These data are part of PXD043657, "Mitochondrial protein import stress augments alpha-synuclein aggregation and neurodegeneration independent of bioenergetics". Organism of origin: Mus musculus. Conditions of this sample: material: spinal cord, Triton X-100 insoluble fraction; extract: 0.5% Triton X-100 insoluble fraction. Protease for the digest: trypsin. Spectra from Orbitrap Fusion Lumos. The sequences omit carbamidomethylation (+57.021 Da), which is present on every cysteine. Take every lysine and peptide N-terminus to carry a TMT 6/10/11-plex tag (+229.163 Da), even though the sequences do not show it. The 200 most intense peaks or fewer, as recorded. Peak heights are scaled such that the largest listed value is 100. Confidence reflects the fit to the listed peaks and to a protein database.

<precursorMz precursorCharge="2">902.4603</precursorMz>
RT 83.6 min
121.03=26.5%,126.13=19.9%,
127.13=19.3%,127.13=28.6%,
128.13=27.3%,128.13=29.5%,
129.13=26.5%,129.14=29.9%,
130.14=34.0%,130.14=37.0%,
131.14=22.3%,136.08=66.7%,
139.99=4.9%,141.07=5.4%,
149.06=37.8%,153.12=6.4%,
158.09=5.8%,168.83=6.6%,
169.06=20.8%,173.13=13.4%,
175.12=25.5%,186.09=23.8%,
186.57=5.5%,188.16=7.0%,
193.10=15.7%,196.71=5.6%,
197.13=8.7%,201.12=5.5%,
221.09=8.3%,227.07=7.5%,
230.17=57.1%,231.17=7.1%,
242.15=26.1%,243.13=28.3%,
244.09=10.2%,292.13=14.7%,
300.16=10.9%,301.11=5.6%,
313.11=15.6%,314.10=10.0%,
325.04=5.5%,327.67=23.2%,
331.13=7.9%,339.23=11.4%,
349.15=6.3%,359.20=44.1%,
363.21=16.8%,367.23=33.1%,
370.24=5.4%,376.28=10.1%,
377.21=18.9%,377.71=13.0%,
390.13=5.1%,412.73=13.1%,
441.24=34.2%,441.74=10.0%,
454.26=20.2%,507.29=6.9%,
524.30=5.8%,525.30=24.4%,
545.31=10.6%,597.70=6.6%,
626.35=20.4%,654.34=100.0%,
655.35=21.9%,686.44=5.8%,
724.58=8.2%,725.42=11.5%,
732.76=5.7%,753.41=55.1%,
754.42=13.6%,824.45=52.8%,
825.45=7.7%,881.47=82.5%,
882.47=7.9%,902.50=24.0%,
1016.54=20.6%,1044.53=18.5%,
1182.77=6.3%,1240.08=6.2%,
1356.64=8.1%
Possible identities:
* HSAEVAGYQDSIGQL, very strong
Calculated monoisotopic mass: 1802.9002 Da | Intensity explained: 73% | Backbone bonds with an ion: 8 of 14 | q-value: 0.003 | From protein: Alpha-internexin (Ina, P46660) | Location: 347-361 | Observed mass: 1802.906 Da | Peptide ends: one end was not made by the enzyme | Order not shown by the fragments: Q9-L15
What each peak is: 367.23 is b1, 454.26 is b2, 525.30 is b3, 654.34 is b4, 753.41 is b5, 824.45 is b6, 881.47 is b7, 441.24 is b7^2+, 1044.53 is b8, 242.15 is y2-H2O, 243.13 is y2-NH3, 300.16 is y3-NH3, 507.29 is b3-H2O, 1356.64 is b11-H2O, 339.23 is a1, 626.35 is a4, 725.42 is a5, 1016.54 is a8, 158.09 is int(GQ-CO), 173.13 is int(SI-CO), 186.09 is int(GQ), 193.10 is int(GY-CO), 201.12 is int(SI), 221.09 is int(GY), 244.09 is int(QD), 292.13 is int(YQ), 313.11 is int(QDS-H2O), 331.13 is int(QDS), 349.15 is int(GYQ), 136.08 is Y immonium, 230.17 is tag ion, 126.13 is reporter ion, 127.13 is reporter ion, 127.13 is reporter ion, 128.13 is reporter ion, 128.13 is reporter ion, 129.13 is reporter ion, 129.14 is reporter ion, 130.14 is reporter ion, 130.14 is reporter ion, 131.14 is reporter ion, 231.17 is tag ion isotope, 441.74 is b7^2+ isotope, 655.35 is b4 isotope, 754.42 is b5 isotope, 825.45 is b6 isotope, 882.47 is b7 isotope